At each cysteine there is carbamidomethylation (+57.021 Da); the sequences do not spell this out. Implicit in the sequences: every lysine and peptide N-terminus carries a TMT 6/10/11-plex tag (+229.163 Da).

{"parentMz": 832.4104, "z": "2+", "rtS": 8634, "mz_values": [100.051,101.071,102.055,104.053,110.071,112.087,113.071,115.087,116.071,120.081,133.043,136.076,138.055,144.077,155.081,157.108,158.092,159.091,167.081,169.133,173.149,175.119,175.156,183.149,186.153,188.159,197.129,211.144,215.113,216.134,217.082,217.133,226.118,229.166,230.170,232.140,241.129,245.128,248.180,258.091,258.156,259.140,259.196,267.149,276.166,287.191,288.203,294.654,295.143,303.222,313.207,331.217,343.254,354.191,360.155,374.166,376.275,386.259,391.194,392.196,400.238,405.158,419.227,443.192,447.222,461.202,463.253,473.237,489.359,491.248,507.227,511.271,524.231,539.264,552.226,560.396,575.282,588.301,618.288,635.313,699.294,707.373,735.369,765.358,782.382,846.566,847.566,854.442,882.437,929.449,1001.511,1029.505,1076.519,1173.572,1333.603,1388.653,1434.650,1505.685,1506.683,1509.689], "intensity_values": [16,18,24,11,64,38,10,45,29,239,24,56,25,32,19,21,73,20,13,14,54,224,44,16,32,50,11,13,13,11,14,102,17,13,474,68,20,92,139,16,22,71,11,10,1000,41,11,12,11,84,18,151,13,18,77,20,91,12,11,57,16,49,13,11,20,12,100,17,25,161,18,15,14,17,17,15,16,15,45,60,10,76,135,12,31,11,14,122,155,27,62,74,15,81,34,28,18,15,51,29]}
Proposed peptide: TCPFFFPFDTR
ID confidence: 99%
Mods: only the fixed ones; Calculated monoisotopic mass: 1662.8067 Da; Mass error: -0.3 ppm; Matched intensity: 75%; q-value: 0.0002; From protein: E3 ubiquitin-protein ligase TRIP12 (Trip12, G5E870); Precursor neutral mass: 1662.806 Da; Order taken from the database: P7-F8
Fragment assignments: immonium R-NH3 = 112.087 | immonium F = 120.081 | immonium C(cam) = 133.043 | y1-H2O = 157.108 | y1-NH3 = 158.092 | y1 = 175.119 | int. DT = 217.082 | int. PF-CO = 217.133 | whole tag = 230.170 | int. PF = 245.128 | int. CP = 258.091 | y2-H2O = 258.156 | y2-NH3 = 259.140 | int. FF-CO = 267.149 | y2 = 276.166 | int. FF = 295.143 | a1 = 303.222 | b1 = 331.217 | int. PFD = 360.155 | y3-NH3 = 374.166 | y3 = 391.194 | int. PFF = 392.196 | int. CPF = 405.158 | int. PFDT = 461.202 | a2 = 463.253 | b2-H2O = 473.237 | b2 = 491.248 | int. FPFD = 507.227 | int. PFFF = 539.264 | int. CPFF = 552.226 | b3 = 588.301 | y5-NH3 = 618.288 | y5 = 635.313 | a4 = 707.373 | b4 = 735.369 | y6-NH3 = 765.358 | y6 = 782.382 | a5 = 854.442 | b5 = 882.437 | y7 = 929.449 | a6 = 1001.511 | b6 = 1029.505 | y8 = 1076.519 | y9 = 1173.572 | y10 = 1333.603 | b9 = 1388.653

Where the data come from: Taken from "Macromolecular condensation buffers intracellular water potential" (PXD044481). Organism: Mus musculus. Sample details: material: primary lung fibroblasts; tmt channels: control, hypoosmotic, hyperosmotic, low temperature, high temperature (duplicates) mixed in one run. The proteins underwent trypsin digestion. Setup: Q Exactive, HCD.